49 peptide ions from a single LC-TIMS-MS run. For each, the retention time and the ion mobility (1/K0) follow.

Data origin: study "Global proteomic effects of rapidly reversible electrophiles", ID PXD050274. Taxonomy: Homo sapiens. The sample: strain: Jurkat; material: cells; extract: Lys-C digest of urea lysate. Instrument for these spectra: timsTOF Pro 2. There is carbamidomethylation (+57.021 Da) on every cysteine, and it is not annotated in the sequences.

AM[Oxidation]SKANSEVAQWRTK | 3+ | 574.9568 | 25.1 min | 0.895
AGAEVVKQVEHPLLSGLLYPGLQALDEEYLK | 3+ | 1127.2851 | 47.6 min | 1.070
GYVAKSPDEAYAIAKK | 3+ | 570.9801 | 22.4 min | 0.880
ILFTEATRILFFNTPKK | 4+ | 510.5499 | 42.1 min | 0.792
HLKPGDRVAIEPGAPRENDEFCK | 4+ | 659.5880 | 22.6 min | 0.961
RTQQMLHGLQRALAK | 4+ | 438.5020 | 23.1 min | 0.725
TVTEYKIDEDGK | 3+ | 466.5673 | 21.0 min | 0.786
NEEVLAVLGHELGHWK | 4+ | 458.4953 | 40.3 min | 0.742
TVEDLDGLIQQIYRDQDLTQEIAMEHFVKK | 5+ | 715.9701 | 49.1 min | 0.908
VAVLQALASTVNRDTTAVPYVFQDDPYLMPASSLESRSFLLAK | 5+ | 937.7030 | 51.9 min | 1.170
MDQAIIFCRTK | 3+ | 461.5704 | 27.8 min | 0.763
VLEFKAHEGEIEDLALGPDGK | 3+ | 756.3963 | 33.8 min | 0.956
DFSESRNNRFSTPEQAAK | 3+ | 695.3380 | 21.4 min | 0.896
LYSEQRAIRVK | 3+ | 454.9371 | 18.9 min | 0.765
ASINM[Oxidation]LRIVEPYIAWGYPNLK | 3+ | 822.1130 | 43.9 min | 1.066
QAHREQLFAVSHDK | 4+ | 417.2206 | 18.5 min | 0.744
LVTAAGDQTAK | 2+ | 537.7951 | 16.9 min | 0.858
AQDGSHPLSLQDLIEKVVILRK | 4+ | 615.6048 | 45.2 min | 0.848
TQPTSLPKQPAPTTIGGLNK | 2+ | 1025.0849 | 27.0 min | 1.182
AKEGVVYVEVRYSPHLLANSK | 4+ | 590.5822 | 29.5 min | 0.931
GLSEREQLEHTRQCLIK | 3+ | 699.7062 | 23.5 min | 0.934
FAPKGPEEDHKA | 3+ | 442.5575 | 15.0 min | 0.728
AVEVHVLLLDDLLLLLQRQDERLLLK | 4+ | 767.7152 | 56.6 min | 0.978
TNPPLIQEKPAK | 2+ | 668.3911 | 20.8 min | 0.954
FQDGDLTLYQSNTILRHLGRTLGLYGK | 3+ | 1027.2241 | 44.0 min | 1.188
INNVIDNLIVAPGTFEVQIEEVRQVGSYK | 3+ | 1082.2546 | 48.7 min | 1.053
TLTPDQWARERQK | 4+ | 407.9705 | 22.5 min | 0.716
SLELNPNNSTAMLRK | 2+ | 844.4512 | 28.5 min | 1.090
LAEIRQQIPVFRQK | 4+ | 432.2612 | 28.2 min | 0.754
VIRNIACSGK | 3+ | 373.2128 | 16.7 min | 0.733
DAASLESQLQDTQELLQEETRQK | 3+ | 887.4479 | 41.8 min | 1.082
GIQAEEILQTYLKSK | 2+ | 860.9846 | 40.3 min | 1.177
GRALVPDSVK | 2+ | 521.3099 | 20.8 min | 0.876
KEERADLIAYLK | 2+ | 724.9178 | 29.7 min | 1.013
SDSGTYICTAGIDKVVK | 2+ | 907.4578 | 29.9 min | 1.129
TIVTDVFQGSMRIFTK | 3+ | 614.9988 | 45.5 min | 0.885
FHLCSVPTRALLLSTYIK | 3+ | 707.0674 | 39.6 min | 0.940
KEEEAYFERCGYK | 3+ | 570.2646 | 21.3 min | 0.849
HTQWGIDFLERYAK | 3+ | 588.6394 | 37.7 min | 0.880
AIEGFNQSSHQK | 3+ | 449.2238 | 18.2 min | 0.761
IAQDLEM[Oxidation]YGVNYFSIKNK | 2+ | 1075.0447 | 36.0 min | 1.254
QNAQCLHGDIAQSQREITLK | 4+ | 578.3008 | 25.4 min | 0.884
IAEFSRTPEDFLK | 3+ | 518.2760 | 33.4 min | 0.758
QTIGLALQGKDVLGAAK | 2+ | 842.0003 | 32.6 min | 1.191
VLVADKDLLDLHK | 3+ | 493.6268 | 30.6 min | 0.790
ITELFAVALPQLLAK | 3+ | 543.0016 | 51.0 min | 0.891
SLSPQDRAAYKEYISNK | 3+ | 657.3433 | 24.0 min | 0.916
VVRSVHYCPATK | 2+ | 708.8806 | 16.1 min | 0.975
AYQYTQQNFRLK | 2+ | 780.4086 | 26.2 min | 1.058